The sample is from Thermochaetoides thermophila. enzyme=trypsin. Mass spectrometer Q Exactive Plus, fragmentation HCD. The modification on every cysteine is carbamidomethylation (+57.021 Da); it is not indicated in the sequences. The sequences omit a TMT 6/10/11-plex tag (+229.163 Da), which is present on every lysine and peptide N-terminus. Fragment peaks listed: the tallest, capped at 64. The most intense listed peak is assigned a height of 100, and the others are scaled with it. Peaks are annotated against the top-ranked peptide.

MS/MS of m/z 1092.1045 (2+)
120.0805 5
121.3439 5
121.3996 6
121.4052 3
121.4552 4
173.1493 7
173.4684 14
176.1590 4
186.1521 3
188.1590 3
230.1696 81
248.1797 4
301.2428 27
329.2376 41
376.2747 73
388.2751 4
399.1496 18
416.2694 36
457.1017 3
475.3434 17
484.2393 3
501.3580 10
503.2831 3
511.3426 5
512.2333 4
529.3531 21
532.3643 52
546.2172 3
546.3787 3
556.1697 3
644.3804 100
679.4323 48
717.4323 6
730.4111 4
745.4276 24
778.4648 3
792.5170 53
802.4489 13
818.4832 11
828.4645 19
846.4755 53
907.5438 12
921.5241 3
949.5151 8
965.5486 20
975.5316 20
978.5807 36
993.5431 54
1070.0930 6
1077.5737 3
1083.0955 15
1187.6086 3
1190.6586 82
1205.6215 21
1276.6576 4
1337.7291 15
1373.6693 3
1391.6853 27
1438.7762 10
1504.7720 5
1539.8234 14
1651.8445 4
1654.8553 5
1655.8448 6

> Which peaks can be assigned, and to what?
376.27 (y1), 475.34 (y2), 532.36 (y3), 679.43 (y4), 792.52 (y5), 907.54 (y6), 978.58 (y7), 1190.66 (y9), 1337.73 (y10), 1438.78 (y11), 1539.82 (y12), 1654.86 (y13), 329.24 (b1), 416.27 (b2), 529.35 (b3), 644.38 (b4), 745.43 (b5), 846.48 (b6), 993.54 (b7), 1205.62 (b9), 1276.66 (b10), 1391.69 (b11), 1504.77 (b12), 1651.84 (b13), 511.34 (b3-H2O), 828.46 (b6-H2O), 975.53 (b7-H2O), 1187.61 (b9-H2O), 1373.67 (b11-H2O), 301.24 (a1), 388.28 (a2), 501.36 (a3), 717.43 (a5), 818.48 (a6), 965.55 (a7), 1083.10 (precursor-H2O++), 399.15 (int PDAD), 512.23 (int PDADI), 120.08 (immonium F), 230.17 (tag ion), 1655.84 (y13 13C)

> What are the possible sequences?
VSIDTTFPDADIFGVK (0.99)

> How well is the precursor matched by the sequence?
theoretical_mz=1092.1036; error=+0.8 ppm.

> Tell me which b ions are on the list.
b1, b2, b3, b4, b5, b6, b7, b9, b10, b11, b12 and b13.

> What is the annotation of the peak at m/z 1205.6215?
m/z 1205.6215 is assigned as b9, that is, the first 9 residues (VSIDTTFPD), charge 1+.

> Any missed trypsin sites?
The peptide contains none.